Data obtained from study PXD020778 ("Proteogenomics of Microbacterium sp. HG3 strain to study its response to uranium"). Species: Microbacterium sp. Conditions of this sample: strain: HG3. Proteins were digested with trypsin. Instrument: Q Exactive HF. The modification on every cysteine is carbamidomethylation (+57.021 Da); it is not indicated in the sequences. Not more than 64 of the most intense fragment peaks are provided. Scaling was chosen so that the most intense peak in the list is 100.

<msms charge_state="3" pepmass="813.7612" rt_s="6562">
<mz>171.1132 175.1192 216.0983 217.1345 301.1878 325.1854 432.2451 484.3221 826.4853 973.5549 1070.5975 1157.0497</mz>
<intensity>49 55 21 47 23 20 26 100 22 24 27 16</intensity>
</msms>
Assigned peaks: 171.11 is b2 | 175.12 is y1 | 325.19 is internal PNI | 484.32 is y4 | 826.49 is y8 | 973.55 is y9 | 1070.60 is y10
Peptide: GLAADPNILLM[Oxidation]DEPFGAVDPIVR, probable
Elemental formula: C109H175N27O34S | Calculated monoisotopic mass: 2438.2515 Da | Precursor mass error: +4.2 ppm | Intensity explained: 69% | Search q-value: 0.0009 | Residues whose order the peaks leave open: G1-L2, A3-E13, G16-D19, P20-V22